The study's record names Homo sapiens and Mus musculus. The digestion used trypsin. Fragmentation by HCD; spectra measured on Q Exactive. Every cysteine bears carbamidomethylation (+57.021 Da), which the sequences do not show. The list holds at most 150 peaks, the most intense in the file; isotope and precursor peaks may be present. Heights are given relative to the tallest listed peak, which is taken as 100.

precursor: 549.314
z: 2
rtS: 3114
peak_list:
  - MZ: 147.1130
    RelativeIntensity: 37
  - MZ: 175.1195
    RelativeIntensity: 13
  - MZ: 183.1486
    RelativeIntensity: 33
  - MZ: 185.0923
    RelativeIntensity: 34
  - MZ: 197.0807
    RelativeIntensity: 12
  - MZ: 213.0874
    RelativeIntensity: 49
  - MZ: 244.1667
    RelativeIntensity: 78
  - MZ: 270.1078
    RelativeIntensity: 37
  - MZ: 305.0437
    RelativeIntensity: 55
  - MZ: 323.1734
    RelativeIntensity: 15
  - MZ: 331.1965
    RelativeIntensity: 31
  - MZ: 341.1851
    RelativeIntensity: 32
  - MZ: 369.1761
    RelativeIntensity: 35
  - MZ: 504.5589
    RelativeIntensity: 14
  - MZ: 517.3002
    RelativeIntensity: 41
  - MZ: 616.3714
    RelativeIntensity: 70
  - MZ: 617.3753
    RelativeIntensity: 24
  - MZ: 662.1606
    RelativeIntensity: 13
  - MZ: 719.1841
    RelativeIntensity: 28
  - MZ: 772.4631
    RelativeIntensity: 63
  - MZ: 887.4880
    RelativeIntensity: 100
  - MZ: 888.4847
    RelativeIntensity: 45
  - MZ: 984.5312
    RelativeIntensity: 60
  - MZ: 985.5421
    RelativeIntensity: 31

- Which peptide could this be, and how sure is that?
  IPDGVVSVSPK
Estimated confidence: 99%

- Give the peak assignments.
  147.1130 y1, 183.1486 a2, 185.0923 int SP, 213.0874 int PD, 244.1667 y2, 270.1078 int PDG, 331.1965 y3, 369.1761 int PDGV, 517.3002 y5, 616.3714 y6, 617.3753 y6+i, 772.4631 y8, 887.4880 y9, 888.4847 y9+i, 984.5312 y10, 985.5421 y10+i

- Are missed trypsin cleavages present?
  No missed cleavages.

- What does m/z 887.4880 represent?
  m/z 887.4880 corresponds to y9, i.e. the last 9 residues (DGVVSVSPK), charge 1+.

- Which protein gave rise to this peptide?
  Calsyntenin-1 (CLSTN1, O94985, Homo sapiens), residues 373 to 383.

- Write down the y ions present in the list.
  y1, y2, y3, y5, y6, y8, y9 and y10.